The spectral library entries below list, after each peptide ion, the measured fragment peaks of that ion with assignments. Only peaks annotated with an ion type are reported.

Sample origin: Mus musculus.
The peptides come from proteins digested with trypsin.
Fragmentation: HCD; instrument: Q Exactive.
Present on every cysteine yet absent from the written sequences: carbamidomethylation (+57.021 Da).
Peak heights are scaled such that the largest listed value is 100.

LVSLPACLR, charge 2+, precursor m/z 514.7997
72.082 34% = Imm-V
86.097 100% = Imm-L/I
173.128 9% = internal SL-28
175.119 15% = y1
185.165 69% = a2
187.107 3% = internal VS
201.124 6% = internal SL
213.160 28% = b2
282.181 24% = b3-18
288.203 5% = y2
300.192 13% = b3
308.665 9% = y5(2+)
329.126 6% = internal PAC
431.206 3% = y3-17
519.270 4% = y4
599.295 8% = y5-17
616.322 53% = y5
729.413 6% = y6
816.439 42% = y7
Probability: 99%

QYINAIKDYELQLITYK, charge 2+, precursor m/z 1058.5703
147.112 49% = y1
228.134 31% = internal IN
242.150 24% = internal LQ
264.133 75% = a2
274.118 18% = b2-18
292.129 63% = b2
299.170 37% = internal INA
310.176 55% = y2
387.201 17% = b3-18
388.185 23% = b3-17
405.212 40% = b3
411.222 88% = y3
501.244 13% = b4-18
502.229 24% = b4-17
524.307 38% = y4
572.279 24% = b5-18
573.266 100% = b5-17
590.290 24% = b5
637.388 25% = y5
685.364 13% = b6-18
686.353 16% = b6-17
878.535 17% = y7
1050.060 13% = parent-17(2+)
1050.558 18% = parent-17(2+) iso1
1221.584 18% = b10-17
1238.604 13% = b10
1285.663 24% = y10
1413.760 37% = y11
Probability: 99%

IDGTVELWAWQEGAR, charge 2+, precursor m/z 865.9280
159.092 26% = Imm-W
175.119 37% = y1
201.123 16% = a2
229.119 44% = b2
303.177 33% = y3
369.176 22% = b4-18
746.359 57% = y6
817.393 75% = y7
1003.472 100% = y8
1116.559 54% = y9
1245.607 66% = y10
1344.675 34% = y11
Probability: 99%